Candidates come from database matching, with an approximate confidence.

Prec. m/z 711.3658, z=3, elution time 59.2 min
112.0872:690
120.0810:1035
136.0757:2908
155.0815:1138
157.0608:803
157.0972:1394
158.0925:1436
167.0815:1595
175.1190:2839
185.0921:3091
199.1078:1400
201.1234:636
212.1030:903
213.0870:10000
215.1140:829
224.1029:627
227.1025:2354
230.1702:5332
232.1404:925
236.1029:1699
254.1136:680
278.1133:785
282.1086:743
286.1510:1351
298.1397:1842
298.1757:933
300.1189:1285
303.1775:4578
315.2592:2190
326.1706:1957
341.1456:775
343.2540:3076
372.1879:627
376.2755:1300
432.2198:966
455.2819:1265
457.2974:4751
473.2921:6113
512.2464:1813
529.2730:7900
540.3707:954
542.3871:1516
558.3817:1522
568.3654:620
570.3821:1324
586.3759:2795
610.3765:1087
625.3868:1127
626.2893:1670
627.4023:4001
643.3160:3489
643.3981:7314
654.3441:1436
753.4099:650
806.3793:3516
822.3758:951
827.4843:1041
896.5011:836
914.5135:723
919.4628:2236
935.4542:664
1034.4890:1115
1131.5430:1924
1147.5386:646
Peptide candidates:
  (tmt)-LNIGP(ox)SSSPDIYNPEAGR (confidence 0.70)
Fragment assignments:
- y(1), 175.1190
- y(2), 232.1404
- y(3), 303.1775
- y(4), 432.2198
- y(5), 529.2730
- y(6), 643.3160
- y(7), 806.3793
- y(8), 919.4628
- y(9), 1034.4890
- y(10), 1131.5430
- b(1), 343.2540
- b(2), 457.2974
- b(3), 570.3821
- b(4), 627.4023
- b(6), 827.4843
- b(7), 914.5135
- y(1)-17, 158.0925
- y(2)-17, 215.1140
- y(3)-17, 286.1510
- y(5)-17, 512.2464
- y(6)-17, 626.2893
- b(4)-17, 610.3765
- b(7)-18, 896.5011
- a(1), 315.2592
- a(3), 542.3871
- int. SP-28, 157.0972
- int. SP-18, 167.0815
- int. SP, 185.0921
- int. PE-28, 199.1078
- int. NP, 212.1030
- int. PD, 213.0870
- int. PE, 227.1025
- int. YN, 278.1133
- int. SPD-18, 282.1086
- int. PEA, 298.1397
- int. SPD, 300.1189
- int. PDI, 326.1706
- int. NPE, 341.1456
- Imm-R-17, 112.0872
- Imm-Y, 136.0757
- cleaved tag, 230.1702

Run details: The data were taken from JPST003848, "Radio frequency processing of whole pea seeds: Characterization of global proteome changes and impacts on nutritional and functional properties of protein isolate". The biological source of the sample is Lathyrus oleraceus subsp. oleraceus. Sample conditions: material: seed protein isolate. The proteins had been digested by trypsin. Recorded with HCD fragmentation (instrument: Q Exactive).